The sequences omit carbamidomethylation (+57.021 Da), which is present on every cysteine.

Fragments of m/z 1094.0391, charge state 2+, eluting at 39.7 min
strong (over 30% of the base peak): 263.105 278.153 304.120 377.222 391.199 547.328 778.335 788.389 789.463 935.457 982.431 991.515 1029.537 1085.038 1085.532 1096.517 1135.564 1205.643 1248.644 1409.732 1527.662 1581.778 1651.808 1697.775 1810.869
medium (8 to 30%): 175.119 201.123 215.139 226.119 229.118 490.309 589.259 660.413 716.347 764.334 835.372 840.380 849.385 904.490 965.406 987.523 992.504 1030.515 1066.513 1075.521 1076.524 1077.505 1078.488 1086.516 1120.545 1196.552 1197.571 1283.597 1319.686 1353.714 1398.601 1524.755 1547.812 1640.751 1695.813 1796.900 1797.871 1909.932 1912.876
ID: KFDTNGDGFITSDELGLVMK
Estimated confidence: 0.99
Runners-up: none found
Molecular formula: C96H151N23O33S
Monoisotopic mass: 2186.0565 Da
Mass error: +3.3 ppm
Explained intensity: 67%
Bond coverage: 15 of 19
Observed mass: 2186.064 Da
Order taken from the database: K1-D3, I10-T11, M19-K20
Annotated peaks:
y2 278.153
y3 377.222
y4 490.309
y5 547.328
y6 660.413
y7 789.463
y8 904.490
y9 991.515
y11 1205.643
y13 1409.732
y14 1524.755
y15 1581.778
y16 1695.813
y17 1796.900
b3 391.199
b7 778.335
b8 835.372
b9 982.431
b11 1196.552
b12 1283.597
b13 1398.601
b14 1527.662
b14++ 764.334
b15 1640.751
b16 1697.775
b16++ 849.385
b17 1810.869
b18 1909.932
y10-NH3 1075.521
b5-NH3 589.259
b9-NH3 965.406
b10-H2O 1077.505
b10-NH3 1078.488
b16-H2O++ 840.380
precursor-H2O++ 1085.038
precursor-NH3++ 1085.532
internal IT 215.139
internal FD 263.105

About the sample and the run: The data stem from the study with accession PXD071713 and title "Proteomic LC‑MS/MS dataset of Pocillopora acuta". Derived from Pocillopora acuta. The sample: material: whole larvae (pool of 10); time: planula larva. Proteins were subjected to digestion with trypsin. Data were collected with HCD fragmentation on Q Exactive HF.